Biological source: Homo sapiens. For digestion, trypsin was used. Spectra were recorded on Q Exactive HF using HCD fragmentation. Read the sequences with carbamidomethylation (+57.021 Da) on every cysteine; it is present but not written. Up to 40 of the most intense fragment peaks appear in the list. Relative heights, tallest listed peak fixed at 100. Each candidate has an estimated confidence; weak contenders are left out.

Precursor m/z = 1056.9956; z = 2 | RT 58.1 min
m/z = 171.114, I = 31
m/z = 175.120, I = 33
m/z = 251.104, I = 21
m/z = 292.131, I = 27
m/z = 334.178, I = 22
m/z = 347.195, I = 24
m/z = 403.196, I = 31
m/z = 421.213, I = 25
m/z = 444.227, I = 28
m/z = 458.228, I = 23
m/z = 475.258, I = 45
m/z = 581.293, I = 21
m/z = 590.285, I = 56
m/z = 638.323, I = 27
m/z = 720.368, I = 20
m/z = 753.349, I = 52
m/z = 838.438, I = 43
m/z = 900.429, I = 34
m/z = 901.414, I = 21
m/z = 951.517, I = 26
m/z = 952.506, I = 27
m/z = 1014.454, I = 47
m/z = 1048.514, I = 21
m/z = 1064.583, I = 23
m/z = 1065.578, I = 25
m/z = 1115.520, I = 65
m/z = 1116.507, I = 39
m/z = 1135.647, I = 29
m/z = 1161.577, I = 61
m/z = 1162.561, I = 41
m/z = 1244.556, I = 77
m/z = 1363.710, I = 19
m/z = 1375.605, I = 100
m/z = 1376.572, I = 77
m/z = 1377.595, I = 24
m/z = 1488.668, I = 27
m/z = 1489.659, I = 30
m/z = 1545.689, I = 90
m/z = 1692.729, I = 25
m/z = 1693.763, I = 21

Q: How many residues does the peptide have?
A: Peptide length = 18 residues.

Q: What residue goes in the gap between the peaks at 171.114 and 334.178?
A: Gap: 163.064 | Match: tyrosine (Y) | Residue mass: 163.063

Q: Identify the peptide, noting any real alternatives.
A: GIYSFGLMETNFYDQAEK
Assignment confidence: confident, 99%

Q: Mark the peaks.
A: 171.114: b2; 251.104: internal-YS; 292.131: internal-SFG; 334.178: b3; 347.195: y3; 403.196: b4-H2O; 421.213: b4; 458.228: y4-NH3; 475.258: y4; 590.285: y5; 720.368: b7-H2O; 753.349: y6; 900.429: y7; 1014.454: y8; 1115.520: y9; 1244.556: y10; 1375.605: y11; 1488.668: y12; 1489.659: y12 isotope; 1545.689: y13

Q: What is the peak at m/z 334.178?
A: The peak at m/z 334.178 comes from b3, that is, the first 3 residues (GIY), charge 1+.

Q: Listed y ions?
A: y3, y4, y5, y6, y7, y8, y9, y10, y11, y12 and y13.